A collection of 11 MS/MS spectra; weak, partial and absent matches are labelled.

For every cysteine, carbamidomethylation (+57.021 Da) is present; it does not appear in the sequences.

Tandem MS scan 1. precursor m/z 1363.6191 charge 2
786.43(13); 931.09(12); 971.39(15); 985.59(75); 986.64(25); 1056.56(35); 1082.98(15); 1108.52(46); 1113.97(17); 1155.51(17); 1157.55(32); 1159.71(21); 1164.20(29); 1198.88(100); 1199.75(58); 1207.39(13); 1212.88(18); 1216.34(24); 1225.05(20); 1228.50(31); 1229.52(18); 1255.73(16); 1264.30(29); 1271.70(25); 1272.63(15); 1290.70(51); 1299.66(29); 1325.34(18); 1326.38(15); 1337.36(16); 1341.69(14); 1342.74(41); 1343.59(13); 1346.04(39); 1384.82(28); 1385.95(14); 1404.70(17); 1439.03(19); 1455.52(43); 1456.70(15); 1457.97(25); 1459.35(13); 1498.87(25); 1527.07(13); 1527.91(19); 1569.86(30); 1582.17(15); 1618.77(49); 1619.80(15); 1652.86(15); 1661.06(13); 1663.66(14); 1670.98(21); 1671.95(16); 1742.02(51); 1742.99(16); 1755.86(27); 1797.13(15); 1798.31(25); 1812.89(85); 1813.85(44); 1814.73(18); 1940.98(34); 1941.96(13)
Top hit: AQAETGEVKGHYLNATAGTCEEMMK - 99%
Molecular formula: C112H180N32O41S3
Precursor mass error: +3.3 ppm
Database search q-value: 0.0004
Fragment ions:
y(8)	985.59
y(9)	1056.56
y(10)	1157.55
y(11)	1228.50
y(12)	1342.74
y(14)	1618.77
y(15)	1755.86
y(16)	1812.89
y(17)	1940.98
y(21)²⁺	1164.20
y(23)²⁺	1264.30
b(8)	786.43
b(11)	1108.52
b(12)	1271.70
b(13)	1384.82
b(14)	1498.87
b(15)	1569.86
b(16)	1670.98
b(17)	1742.02
b(22)²⁺	1159.71
b(24)²⁺	1290.70
b(16)-H2O	1652.86
y(8) 13C	986.64
y(11) 13C	1229.52
b(12) 13C	1272.63
y(12) 13C	1343.59
b(13) 13C	1385.95
y(14) 13C	1619.80
b(16) 13C	1671.95
b(17) 13C	1742.99
y(16) 13C	1813.85
y(17) 13C	1941.96

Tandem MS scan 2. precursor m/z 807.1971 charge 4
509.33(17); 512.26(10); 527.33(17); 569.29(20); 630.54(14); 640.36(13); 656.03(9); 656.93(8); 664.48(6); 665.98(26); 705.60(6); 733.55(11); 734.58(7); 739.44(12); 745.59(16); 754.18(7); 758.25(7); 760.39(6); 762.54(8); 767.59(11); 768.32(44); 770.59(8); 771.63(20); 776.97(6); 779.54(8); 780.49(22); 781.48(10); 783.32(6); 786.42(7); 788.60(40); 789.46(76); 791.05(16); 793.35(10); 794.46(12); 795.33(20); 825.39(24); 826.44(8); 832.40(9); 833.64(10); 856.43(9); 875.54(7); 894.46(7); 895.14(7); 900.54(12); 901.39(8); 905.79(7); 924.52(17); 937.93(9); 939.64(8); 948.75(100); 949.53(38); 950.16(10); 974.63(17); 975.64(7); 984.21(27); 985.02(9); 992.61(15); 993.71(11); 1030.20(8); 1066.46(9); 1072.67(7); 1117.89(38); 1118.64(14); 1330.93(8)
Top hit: VATIAAPPASLPGLAPAGPYLLFLVGQAGSYSR - 90%
Molecular formula: C151H237N37O41
Precursor mass error: -0.1 ppm
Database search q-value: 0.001
Fragment ions:
y(4)	512.26
y(5)	569.29
y(6)	640.36
y(7)	768.32
y(8)	825.39
y(9)	924.52
y(18)²⁺	948.75
y(19)²⁺	984.21
y(22)²⁺	1117.89
b(6)	527.33
b(11)	992.61
b(15)	1330.93
y(18)-H2O²⁺	939.64
b(6)-H2O	509.33
b(11)-H2O	974.63
b(16)-H2O²⁺	705.60
y(8) 13C	826.44
b(11)-H2O 13C	975.64
b(11) 13C	993.71

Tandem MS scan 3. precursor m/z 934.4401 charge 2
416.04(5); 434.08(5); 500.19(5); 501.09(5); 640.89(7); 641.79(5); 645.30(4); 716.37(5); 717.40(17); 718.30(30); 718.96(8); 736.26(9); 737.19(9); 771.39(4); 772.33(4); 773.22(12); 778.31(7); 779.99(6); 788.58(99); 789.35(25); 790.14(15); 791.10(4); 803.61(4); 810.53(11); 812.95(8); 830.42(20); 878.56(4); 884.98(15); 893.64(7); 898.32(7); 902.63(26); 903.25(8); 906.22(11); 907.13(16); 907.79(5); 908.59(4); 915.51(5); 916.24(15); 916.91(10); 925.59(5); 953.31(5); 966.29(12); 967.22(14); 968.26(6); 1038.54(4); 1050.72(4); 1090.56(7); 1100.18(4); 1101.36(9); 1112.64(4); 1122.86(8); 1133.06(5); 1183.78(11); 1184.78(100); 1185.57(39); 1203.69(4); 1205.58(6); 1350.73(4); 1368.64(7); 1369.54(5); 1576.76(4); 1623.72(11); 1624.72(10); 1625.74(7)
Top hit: VPDSTYDM[Oxidation]IGGAEQQIK - 90%
Molecular formula: C79H126N20O30S
Precursor mass error: -0.7 ppm
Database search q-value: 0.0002
Fragment ions:
y(6)	716.37
y(7)	773.22
y(8)	830.42
y(10)	1090.56
y(12)	1368.64
y(16)²⁺	884.98
b(5)	500.19
b(7)	778.31
b(9)	1038.54
y(12)-H2O	1350.73
y(12) 13C	1369.54

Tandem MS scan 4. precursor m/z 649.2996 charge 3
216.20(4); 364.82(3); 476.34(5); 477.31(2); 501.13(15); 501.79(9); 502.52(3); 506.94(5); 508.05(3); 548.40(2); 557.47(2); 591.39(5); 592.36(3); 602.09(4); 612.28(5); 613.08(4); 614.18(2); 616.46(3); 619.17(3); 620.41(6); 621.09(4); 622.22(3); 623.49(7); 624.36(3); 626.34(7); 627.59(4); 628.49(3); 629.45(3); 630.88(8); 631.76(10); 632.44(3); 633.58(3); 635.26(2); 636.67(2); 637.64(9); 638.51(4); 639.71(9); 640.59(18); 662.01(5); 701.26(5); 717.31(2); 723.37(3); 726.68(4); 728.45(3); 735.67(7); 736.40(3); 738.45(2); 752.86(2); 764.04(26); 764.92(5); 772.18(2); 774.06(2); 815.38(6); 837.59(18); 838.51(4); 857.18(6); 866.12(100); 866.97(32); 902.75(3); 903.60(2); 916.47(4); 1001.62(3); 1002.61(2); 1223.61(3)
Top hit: SKGFGFVCFTSHDEATR - 99%
Molecular formula: C85H124N24O27S
Precursor mass error: -1.0 ppm
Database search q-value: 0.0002
Fragment ions:
y(4)	476.34
y(5)	591.39
y(6)	728.45
y(7)	815.38
y(8)	916.47
y(10)	1223.61
y(10)²⁺	612.28
y(11)²⁺	662.01
y(13)²⁺	764.04
y(14)²⁺	837.59
y(15)²⁺	866.12
b(2)	216.20
b(7)	723.37

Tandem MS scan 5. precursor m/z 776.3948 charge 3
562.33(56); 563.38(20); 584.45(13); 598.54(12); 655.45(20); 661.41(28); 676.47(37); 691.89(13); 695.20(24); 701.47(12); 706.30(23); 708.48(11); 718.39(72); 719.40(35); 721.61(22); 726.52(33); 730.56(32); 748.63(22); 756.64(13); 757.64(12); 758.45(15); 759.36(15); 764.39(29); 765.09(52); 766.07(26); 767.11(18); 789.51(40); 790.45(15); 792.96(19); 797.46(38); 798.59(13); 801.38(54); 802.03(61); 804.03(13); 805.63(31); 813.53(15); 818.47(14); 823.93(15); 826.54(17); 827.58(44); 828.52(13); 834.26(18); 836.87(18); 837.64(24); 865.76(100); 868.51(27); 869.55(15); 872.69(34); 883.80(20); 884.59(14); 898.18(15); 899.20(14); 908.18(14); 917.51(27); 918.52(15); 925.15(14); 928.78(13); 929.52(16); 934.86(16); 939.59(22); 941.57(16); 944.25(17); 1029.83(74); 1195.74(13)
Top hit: VAISAAAAAAAANAASGAQAGVNGDTR - 99%
Molecular formula: C94H159N33O36
Precursor mass error: +0.0 ppm
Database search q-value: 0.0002
Fragment ions:
y(5)	562.33
y(6)	661.41
y(7)	718.39
y(8)	789.51
y(9)	917.51
y(16)²⁺	730.56
y(18)²⁺	801.38
y(19)²⁺	836.87
y(20)²⁺	872.69
y(21)²⁺	908.18
b(7)	584.45
b(8)	655.45
b(9)	726.52
b(10)	797.46
b(11)	868.51
b(12)	939.59
b(15)	1195.74
b(15)²⁺	598.54
b(20)²⁺	805.63
b(21)²⁺	834.26
b(22)²⁺	883.80
b(9)-H2O	708.48
y(5) 13C	563.38
y(7) 13C	719.40
y(8) 13C	790.45
b(10) 13C	798.59
b(11) 13C	869.55
y(9) 13C	918.52

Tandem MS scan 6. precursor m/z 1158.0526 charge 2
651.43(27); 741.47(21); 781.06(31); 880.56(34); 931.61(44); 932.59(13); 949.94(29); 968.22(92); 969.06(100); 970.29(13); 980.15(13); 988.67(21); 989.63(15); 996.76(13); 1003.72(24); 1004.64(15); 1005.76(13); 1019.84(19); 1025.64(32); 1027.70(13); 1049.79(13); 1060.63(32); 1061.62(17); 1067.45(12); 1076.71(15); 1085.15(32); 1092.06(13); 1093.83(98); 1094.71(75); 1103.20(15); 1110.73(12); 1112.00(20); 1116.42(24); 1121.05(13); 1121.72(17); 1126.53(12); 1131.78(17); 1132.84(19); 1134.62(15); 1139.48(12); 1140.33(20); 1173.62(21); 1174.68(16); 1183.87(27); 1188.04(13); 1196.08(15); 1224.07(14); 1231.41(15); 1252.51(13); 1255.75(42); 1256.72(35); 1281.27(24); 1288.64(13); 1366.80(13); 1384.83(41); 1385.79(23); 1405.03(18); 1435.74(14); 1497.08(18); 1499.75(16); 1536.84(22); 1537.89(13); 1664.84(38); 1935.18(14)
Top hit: KHGHNEIDEPMFTQPLMYK - 99%
Molecular formula: C103H155N27O30S2
Precursor mass error: +1.4 ppm
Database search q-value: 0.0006
Fragment ions:
y(5)	651.43
y(7)	880.56
y(8)	1027.70
y(10)	1255.75
y(11)	1384.83
y(12)	1499.75
y(17)²⁺	1025.64
b(8)	931.61
b(9)	1060.63
b(11)	1288.64
b(12)	1435.74
b(13)	1536.84
b(14)	1664.84
b(17)²⁺	1003.72
y(11)-H2O	1366.80
b(18)²⁺ or y(18)-H2O²⁺	1085.15
b(8) 13C	932.59
b(9) 13C	1061.62
y(10) 13C	1256.72
y(11) 13C	1385.79
b(13) 13C	1537.89

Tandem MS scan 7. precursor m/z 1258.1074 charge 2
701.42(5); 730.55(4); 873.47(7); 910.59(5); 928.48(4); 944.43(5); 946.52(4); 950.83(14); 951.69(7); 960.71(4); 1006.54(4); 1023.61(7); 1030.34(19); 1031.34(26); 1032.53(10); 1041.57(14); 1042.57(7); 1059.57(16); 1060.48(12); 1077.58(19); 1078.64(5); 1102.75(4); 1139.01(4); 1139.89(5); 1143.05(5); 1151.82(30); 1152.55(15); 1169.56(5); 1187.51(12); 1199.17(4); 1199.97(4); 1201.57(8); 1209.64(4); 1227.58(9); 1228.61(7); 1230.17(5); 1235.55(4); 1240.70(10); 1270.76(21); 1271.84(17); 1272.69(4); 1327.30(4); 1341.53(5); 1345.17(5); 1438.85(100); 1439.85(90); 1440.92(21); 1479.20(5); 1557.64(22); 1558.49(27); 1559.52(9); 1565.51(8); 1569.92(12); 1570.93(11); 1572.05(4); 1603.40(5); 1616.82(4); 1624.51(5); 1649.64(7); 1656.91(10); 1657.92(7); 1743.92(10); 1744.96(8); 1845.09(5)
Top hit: AAAPSATTTSSMPAPAASAGDAAAAAAAGK - 99%
Molecular formula: C103H171N31O40S
Precursor mass error: -0.7 ppm
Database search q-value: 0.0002
Fragment ions:
y(9)	701.42
y(11)	873.47
y(12)	944.43
y(14)	1102.75
y(16)	1270.76
y(18)	1438.85
y(19)	1569.92
y(20)	1656.91
y(21)	1743.92
y(22)	1845.09
y(27)²⁺	1151.82
y(28)²⁺	1187.51
b(11)	946.52
b(12)	1077.58
b(11)-H2O	928.48
b(12)-H2O	1059.57
b(14)-H2O	1227.58
b(12)-H2O 13C	1060.48
b(12) 13C	1078.64
y(16) 13C	1271.84
y(18) 13C	1439.85
y(19) 13C	1570.93
y(20) 13C	1657.92
y(21) 13C	1744.96

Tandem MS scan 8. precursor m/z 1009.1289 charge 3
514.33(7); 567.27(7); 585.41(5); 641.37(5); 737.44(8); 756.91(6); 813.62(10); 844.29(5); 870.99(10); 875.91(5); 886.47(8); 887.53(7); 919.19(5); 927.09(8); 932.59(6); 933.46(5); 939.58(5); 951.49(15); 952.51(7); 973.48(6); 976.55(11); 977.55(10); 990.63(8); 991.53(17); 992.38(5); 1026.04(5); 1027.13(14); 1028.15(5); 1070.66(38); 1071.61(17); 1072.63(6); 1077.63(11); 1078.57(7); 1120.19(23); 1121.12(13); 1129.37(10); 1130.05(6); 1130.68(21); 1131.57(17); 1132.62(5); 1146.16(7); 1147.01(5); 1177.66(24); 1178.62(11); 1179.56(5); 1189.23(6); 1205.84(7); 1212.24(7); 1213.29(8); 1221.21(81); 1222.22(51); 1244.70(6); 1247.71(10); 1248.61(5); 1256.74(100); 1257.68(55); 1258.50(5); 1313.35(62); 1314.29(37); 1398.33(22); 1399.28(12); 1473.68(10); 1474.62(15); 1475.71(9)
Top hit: no peptide assigned

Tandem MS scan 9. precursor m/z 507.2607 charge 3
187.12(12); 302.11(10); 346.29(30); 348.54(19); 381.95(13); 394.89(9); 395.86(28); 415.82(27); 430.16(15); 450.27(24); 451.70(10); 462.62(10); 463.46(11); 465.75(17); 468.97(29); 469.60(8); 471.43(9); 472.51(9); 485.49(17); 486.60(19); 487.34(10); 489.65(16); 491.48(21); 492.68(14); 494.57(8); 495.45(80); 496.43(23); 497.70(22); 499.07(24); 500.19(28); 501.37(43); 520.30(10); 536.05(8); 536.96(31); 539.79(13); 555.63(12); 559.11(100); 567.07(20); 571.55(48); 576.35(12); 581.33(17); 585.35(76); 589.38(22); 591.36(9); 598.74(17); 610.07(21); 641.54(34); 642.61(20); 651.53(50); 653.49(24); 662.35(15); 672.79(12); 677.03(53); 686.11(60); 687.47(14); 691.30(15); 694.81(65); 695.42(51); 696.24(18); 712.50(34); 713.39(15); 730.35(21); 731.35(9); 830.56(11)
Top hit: DVKPHNVMIDHSK - 50%; other - 50%
Fragment ions:
y(6)	730.35
y(8)²⁺	472.51
y(10)²⁺	589.38
y(11)²⁺	653.49
b(6)	691.30
b(6)²⁺	346.29
b(7)²⁺	395.86
b(12)²⁺	687.47
a(2)	187.12
precursor-H2O³⁺	501.37
y(6) 13C	731.35

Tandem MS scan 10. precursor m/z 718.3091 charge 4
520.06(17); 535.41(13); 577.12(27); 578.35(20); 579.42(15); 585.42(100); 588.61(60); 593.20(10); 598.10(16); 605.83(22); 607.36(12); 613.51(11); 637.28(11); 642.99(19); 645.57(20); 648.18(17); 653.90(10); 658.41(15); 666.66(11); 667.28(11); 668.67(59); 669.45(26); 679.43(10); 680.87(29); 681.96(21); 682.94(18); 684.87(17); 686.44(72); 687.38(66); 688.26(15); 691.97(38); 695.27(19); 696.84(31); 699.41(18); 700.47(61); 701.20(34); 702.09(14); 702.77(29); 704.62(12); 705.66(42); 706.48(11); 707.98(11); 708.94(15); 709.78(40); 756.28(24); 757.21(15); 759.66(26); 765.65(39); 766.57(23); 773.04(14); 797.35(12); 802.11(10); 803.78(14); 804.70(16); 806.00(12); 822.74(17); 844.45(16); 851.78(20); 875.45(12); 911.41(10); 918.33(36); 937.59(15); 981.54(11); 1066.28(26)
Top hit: GGSGGSYGRGSRGGSGGSYGGGGSGGGYGGGSGSR - 80%; other - 20%
Fragment ions:
y(6)	520.06
y(7)	577.12
y(9)	797.35
y(11)	911.41
y(15)²⁺	585.42
y(17)²⁺	695.27
b(27)²⁺	1066.28
b(28)³⁺	765.65

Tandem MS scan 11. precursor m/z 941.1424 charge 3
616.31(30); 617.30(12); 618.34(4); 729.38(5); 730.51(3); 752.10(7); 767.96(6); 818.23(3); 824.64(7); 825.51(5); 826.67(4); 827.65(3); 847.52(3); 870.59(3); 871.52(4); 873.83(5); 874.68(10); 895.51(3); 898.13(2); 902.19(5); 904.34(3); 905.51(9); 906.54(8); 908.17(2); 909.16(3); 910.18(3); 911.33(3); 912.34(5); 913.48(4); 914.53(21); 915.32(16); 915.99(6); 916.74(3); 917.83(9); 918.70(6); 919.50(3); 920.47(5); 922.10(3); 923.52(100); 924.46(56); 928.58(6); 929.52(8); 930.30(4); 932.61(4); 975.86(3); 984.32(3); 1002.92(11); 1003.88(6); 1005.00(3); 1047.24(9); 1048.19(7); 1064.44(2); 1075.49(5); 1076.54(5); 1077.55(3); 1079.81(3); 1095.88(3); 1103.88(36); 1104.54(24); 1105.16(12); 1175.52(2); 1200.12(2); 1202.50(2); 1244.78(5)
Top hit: AQM[Oxidation]VVIAHDVDPIELVCWLPALCR - 50%; other - 50%
Fragment ions:
y(5)	616.31
y(8)	1075.49
y(23)³⁺	917.83
b(19)²⁺	1103.88
y(17)²⁺ or b(18)²⁺	1047.24
y(5) 13C	617.30

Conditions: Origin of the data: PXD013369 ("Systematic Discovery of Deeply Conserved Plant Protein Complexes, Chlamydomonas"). This sample is of Chlamydomonas reinhardtii origin. Protein cleavage by trypsin. Fragment tolerance: 0.5 m/z.